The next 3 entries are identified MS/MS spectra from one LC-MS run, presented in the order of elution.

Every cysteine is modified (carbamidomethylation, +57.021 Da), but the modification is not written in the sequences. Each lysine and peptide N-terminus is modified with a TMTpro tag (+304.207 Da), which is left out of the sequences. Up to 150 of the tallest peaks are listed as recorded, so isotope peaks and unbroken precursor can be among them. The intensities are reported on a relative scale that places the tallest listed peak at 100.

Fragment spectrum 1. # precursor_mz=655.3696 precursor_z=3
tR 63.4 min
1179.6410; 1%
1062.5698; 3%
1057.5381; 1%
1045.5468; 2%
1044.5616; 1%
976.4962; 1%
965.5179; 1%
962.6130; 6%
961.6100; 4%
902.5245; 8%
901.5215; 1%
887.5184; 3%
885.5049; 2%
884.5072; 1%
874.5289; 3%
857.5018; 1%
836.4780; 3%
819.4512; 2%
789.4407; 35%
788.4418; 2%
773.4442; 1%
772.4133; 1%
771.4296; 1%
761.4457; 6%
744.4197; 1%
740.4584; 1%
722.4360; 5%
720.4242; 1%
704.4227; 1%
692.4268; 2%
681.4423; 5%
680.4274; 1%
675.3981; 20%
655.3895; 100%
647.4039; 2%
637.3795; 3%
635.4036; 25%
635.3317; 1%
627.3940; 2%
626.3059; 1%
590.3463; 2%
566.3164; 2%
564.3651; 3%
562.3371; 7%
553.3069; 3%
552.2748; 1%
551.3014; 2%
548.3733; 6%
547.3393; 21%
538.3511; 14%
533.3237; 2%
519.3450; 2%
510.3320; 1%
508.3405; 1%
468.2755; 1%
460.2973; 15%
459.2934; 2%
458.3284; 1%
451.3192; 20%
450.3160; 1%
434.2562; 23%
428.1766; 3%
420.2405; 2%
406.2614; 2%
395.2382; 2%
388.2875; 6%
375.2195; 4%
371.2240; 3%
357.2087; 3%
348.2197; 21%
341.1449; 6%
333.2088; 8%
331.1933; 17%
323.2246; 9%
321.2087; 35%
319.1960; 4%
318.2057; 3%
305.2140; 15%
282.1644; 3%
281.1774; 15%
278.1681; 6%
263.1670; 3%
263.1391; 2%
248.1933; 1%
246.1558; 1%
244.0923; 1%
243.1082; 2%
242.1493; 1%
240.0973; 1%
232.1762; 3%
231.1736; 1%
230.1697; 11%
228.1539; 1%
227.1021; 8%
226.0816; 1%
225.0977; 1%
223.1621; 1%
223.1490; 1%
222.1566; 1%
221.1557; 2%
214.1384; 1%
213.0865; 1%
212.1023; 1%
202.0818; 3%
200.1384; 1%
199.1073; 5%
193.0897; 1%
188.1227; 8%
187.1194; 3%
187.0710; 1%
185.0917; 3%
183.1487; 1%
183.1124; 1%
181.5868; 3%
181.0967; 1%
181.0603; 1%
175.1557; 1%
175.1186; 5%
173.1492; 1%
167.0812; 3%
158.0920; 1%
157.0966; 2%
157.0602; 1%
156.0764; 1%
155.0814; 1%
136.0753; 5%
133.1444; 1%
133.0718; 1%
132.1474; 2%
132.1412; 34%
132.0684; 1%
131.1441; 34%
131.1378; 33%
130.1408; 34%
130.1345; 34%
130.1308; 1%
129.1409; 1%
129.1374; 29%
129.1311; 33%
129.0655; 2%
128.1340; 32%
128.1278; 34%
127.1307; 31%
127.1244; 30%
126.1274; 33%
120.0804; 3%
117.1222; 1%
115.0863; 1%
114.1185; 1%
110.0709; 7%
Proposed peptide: EIQNLPENSPSK
Confidence: 0.99
Chemical formula: C73[13C]14H144N18[15N]4O28 | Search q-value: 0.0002 | Protein's organism: Mus musculus | Order not fixed by the main ion series: none
Explained peaks: [(451.3192, "y1 +K"), (538.3511, "y2 +S"), (635.4036, "y3 +P"), (318.2057, "y3^2+"), (722.4360, "y4 +S"), (836.4780, "y5 +N"), (965.5179, "y6 +E"), (1062.5698, "y7 +P"), (434.2562, "b1 +E"), (547.3393, "b2 +I"), (675.3981, "b3 +Q"), (789.4407, "b4 +N"), (902.5245, "b5 +L"), (704.4227, "y4-H2O"), (819.4512, "y5-NH3"), (1044.5616, "y7-H2O"), (1045.5468, "y7-NH3"), (771.4296, "b4-H2O"), (772.4133, "b4-NH3"), (884.5072, "b5-H2O"), (885.5049, "b5-NH3"), (406.2614, "a1"), (519.3450, "a2"), (647.4039, "a3"), (761.4457, "a4"), (874.5289, "a5"), (341.1449, "int. PEN"), (428.1766, "int. PENS"), (305.2140, "tag ion"), (126.1274, "reporter"), (127.1244, "reporter"), (127.1307, "reporter"), (128.1278, "reporter"), (128.1340, "reporter"), (129.1311, "reporter"), (129.1374, "reporter"), (129.1409, "reporter"), (130.1308, "reporter"), (130.1345, "reporter"), (130.1408, "reporter"), (131.1378, "reporter"), (131.1441, "reporter"), (132.1412, "reporter"), (132.1474, "reporter"), (133.1444, "reporter")]

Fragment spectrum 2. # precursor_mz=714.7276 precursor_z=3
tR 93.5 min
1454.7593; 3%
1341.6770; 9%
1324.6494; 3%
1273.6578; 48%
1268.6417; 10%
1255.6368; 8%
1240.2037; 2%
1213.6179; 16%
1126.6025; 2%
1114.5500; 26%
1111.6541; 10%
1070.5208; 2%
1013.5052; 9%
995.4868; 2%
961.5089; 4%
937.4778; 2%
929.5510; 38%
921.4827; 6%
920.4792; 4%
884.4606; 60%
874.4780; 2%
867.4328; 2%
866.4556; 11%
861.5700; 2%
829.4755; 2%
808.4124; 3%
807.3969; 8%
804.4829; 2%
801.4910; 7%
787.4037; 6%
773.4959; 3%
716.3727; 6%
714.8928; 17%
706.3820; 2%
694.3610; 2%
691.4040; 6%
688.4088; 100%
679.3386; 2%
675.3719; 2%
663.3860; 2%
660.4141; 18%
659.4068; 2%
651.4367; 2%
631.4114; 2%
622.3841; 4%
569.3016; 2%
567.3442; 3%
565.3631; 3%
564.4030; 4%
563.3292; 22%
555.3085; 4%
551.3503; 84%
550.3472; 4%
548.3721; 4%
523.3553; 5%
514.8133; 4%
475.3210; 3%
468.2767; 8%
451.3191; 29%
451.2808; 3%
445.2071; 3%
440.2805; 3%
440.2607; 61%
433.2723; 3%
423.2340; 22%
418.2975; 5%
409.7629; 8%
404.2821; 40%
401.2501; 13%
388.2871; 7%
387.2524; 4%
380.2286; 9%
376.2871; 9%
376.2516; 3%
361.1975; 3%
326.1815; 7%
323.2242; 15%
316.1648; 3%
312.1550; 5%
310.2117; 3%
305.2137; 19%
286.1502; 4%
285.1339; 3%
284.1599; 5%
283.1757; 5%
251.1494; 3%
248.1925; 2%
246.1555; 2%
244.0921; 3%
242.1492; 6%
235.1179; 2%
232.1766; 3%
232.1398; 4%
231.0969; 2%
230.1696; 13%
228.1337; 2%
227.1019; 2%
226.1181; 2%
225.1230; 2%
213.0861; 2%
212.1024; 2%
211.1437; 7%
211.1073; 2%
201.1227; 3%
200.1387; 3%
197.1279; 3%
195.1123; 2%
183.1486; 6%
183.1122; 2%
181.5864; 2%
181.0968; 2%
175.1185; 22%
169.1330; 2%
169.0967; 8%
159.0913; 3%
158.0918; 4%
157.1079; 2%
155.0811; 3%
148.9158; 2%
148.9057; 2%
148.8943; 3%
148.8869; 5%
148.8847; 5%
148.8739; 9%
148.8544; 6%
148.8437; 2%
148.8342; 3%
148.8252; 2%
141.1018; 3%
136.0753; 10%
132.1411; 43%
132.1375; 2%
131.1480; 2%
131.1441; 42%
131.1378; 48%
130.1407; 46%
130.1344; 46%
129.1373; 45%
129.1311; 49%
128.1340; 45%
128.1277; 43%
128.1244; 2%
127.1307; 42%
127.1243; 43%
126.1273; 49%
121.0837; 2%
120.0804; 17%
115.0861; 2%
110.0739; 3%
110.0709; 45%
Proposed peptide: VFHLQVTEPAFEPPAR
Confidence: 0.99
Chemical formula: C94[13C]7H153N23[15N]2O26 | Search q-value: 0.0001 | Protein's organism: Mus musculus | Order not fixed by the main ion series: none
Explained peaks: [(175.1185, "y1 +R"), (246.1555, "y2 +A"), (440.2607, "y4 +PP"), (569.3016, "y5 +E"), (716.3727, "y6 +F"), (787.4037, "y7 +A"), (884.4606, "y8 +P"), (1013.5052, "y9 +E"), (1114.5500, "y10 +T"), (1213.6179, "y11 +V"), (1341.6770, "y12 +Q"), (1454.7593, "y13 +L"), (404.2821, "b1 +V"), (551.3503, "b2 +F"), (688.4088, "b3 +H"), (801.4910, "b4 +L"), (401.2501, "b4^2+"), (929.5510, "b5 +Q"), (514.8133, "b6^2+ +V"), (157.1079, "y1-H2O"), (158.0918, "y1-NH3"), (326.1815, "y3-NH3"), (423.2340, "y4-NH3"), (866.4556, "y8-H2O"), (867.4328, "y8-NH3"), (995.4868, "y9-H2O"), (1324.6494, "y12-NH3"), (1111.6541, "b7-H2O"), (376.2871, "a1"), (523.3553, "a2"), (660.4141, "a3"), (773.4959, "a4"), (141.1018, "int. PA-CO"), (169.0967, "int. PA"), (183.1122, "int. VT-H2O"), (195.1123, "int. PP"), (200.1387, "int. QV-CO"), (201.1227, "int. VT"), (213.0861, "int. TE-H2O"), (227.1019, "int. EP"), (228.1337, "int. QV"), (231.0969, "int. TE"), (242.1492, "int. LQ"), (251.1494, "int. HL"), (285.1339, "int. FH"), (316.1648, "int. PAF"), (445.2071, "int. EPAF"), (110.0709, "imm. H"), (120.0804, "imm. F"), (305.2137, "tag ion"), (126.1273, "reporter"), (127.1243, "reporter"), (127.1307, "reporter"), (128.1244, "reporter"), (128.1277, "reporter"), (128.1340, "reporter"), (129.1311, "reporter"), (129.1373, "reporter"), (130.1344, "reporter"), (130.1407, "reporter"), (131.1378, "reporter"), (131.1441, "reporter"), (131.1480, "reporter"), (132.1375, "reporter"), (132.1411, "reporter"), (121.0837, "imm. F isotope")]

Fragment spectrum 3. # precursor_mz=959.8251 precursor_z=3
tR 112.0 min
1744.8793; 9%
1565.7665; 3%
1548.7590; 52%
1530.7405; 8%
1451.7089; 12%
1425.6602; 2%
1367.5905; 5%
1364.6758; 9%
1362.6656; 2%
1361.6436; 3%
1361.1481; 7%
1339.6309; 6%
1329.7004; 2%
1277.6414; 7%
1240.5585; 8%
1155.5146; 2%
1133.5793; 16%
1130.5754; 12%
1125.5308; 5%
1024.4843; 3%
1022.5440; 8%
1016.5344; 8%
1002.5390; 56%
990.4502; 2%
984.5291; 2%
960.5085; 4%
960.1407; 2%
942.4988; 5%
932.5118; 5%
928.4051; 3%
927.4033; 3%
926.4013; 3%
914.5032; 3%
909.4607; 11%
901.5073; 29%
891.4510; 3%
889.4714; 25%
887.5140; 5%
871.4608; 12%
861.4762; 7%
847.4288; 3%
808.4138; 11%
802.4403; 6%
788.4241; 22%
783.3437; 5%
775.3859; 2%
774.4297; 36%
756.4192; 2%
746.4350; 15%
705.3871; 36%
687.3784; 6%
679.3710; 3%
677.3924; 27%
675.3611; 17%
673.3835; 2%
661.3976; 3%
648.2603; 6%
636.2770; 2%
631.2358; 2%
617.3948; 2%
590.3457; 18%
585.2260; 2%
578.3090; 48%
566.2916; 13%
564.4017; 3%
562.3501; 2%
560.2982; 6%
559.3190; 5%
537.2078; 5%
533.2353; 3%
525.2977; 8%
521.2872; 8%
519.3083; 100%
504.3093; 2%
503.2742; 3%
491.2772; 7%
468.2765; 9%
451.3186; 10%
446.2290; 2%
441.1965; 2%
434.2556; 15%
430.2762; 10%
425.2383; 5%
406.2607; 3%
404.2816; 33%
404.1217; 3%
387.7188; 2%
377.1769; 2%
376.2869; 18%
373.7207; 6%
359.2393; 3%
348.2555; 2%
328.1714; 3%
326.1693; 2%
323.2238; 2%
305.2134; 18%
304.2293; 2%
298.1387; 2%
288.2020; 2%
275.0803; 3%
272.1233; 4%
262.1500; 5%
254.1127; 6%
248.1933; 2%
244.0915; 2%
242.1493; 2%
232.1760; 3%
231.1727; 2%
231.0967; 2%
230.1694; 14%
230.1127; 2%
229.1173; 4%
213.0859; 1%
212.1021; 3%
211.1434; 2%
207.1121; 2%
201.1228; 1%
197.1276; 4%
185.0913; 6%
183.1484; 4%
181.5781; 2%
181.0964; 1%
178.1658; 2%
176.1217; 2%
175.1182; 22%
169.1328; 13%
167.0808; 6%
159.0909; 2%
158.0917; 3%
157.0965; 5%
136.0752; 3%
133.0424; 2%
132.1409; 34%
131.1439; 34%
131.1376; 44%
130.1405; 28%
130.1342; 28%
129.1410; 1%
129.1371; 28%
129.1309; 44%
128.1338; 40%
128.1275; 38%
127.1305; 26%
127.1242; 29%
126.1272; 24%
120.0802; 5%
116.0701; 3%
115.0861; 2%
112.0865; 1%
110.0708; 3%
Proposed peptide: ESGPVLDMPVPSSFNDITQEAALR
Confidence: 0.99
Chemical formula: C119[13C]7H202N30[15N]2O42S | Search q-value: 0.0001 | Protein's organism: Mus musculus | Order not fixed by the main ion series: P9-V10
Explained peaks: [(175.1182, "y1 +R"), (288.2020, "y2 +L"), (359.2393, "y3 +A"), (430.2762, "y4 +A"), (559.3190, "y5 +E"), (687.3784, "y6 +Q"), (788.4241, "y7 +T"), (901.5073, "y8 +I"), (1016.5344, "y9 +D"), (1130.5754, "y10 +N"), (1277.6414, "y11 +F"), (1364.6758, "y12 +S"), (1451.7089, "y13 +S"), (1548.7590, "y14 +P"), (1744.8793, "y16 +PV"), (434.2556, "b1 +E"), (521.2872, "b2 +S"), (578.3090, "b3 +G"), (675.3611, "b4 +P"), (774.4297, "b5 +V"), (887.5140, "b6 +L"), (1002.5390, "b7 +D"), (1133.5793, "b8 +M"), (1329.7004, "b10 +PV"), (158.0917, "y1-NH3"), (1530.7405, "y14-H2O"), (503.2742, "b2-H2O"), (560.2982, "b3-H2O"), (756.4192, "b5-H2O"), (984.5291, "b7-H2O"), (406.2607, "a1"), (746.4350, "a5"), (157.0965, "int. PS-CO"), (167.0808, "int. PS-H2O"), (169.1328, "int. PV-CO"), (185.0913, "int. PS"), (197.1276, "int. PV"), (201.1228, "int. LD-CO"), (212.1021, "int. TQ-H2O"), (229.1173, "int. LD"), (230.1127, "int. TQ"), (254.1127, "int. PSS-H2O"), (272.1233, "int. PSS"), (425.2383, "int. PVLD"), (533.2353, "int. PSSFN"), (648.2603, "int. PSSFND"), (112.0865, "imm. R-NH3"), (120.0802, "imm. F"), (305.2134, "tag ion"), (126.1272, "reporter"), (127.1242, "reporter"), (127.1305, "reporter"), (128.1275, "reporter"), (128.1338, "reporter"), (129.1309, "reporter"), (129.1371, "reporter"), (129.1410, "reporter"), (130.1342, "reporter"), (130.1405, "reporter"), (131.1376, "reporter"), (131.1439, "reporter"), (132.1409, "reporter"), (176.1217, "y1 isotope")]
Another precursor seems to contribute: AAGLATMISTMRPDIDNMDEYVR/3 at m/z 958.81, with b3 504.3093, y4 566.2916, b4 617.3948, y7 926.4013

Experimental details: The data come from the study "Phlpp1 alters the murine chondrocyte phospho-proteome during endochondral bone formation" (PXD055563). In terms of species, the sample is from Mus musculus. Sample conditions: material: chondrocytes; extract: total protein (unenriched); fraction: 10. Proteolysis: trypsin. Acquisition instrument: Orbitrap Fusion Lumos.